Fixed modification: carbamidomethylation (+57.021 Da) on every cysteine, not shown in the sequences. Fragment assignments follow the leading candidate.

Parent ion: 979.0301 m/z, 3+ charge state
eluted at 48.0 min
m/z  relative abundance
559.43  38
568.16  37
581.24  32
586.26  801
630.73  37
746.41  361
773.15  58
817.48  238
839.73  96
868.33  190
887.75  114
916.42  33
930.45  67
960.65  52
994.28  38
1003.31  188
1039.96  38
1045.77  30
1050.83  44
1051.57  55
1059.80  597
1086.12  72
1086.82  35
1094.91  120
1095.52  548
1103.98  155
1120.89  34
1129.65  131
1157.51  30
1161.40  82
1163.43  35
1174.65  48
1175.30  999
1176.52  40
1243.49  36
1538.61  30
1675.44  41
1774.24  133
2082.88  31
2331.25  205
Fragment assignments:
m/z 586.26: y(5)
m/z 746.41: y(6) +C
m/z 817.48: y(7) +A
m/z 930.45: y(8) +I
m/z 1161.40: y(10) +CA
m/z 581.24: y(10) 2+
m/z 630.73: y(11) 2+ +V
m/z 773.15: y(15) 2+
m/z 916.42: y(19) 2+
m/z 1039.96: y(21) 2+ +SC
m/z 1163.43: y(23) 2+ +SC
m/z 1103.98: b(9)
m/z 1675.44: b(17)
m/z 887.75: b(18) 2+ +V
m/z 1003.31: b(20) 2+ +CA
m/z 1059.80: b(21) 2+ +I
m/z 1095.52: b(22) 2+ +A
m/z 1175.30: b(23) 2+ +C
m/z 568.16: y(5)-H2O
m/z 994.28: b(20)-H2O 2+
m/z 1050.83: b(21)-H2O 2+
Likeliest peptide: NN[Deamidated]GYCSCSCN[Deamidated]GGGGGGNVCAIACPPGCR
Match confidence: moderate
Competing matches: N[Deamidated]NGYCSCSCN[Deamidated]GGGGGGNVCAIACPPGCR [very low]; NN[Deamidated]GYCSCSCNGGGGGGN[Deamidated]VCAIACPPGCR [very low]
Measured neutral mass: 2934.068 Da

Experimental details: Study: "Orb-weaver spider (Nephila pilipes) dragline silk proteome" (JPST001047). The sample is from Nephila pilipes. Experimental condition: material: dragline silk. Protein digestion was performed with trypsin. The measurements were made on LTQ Orbitrap. Low-resolution MS/MS; allow 0.5 m/z on fragment masses.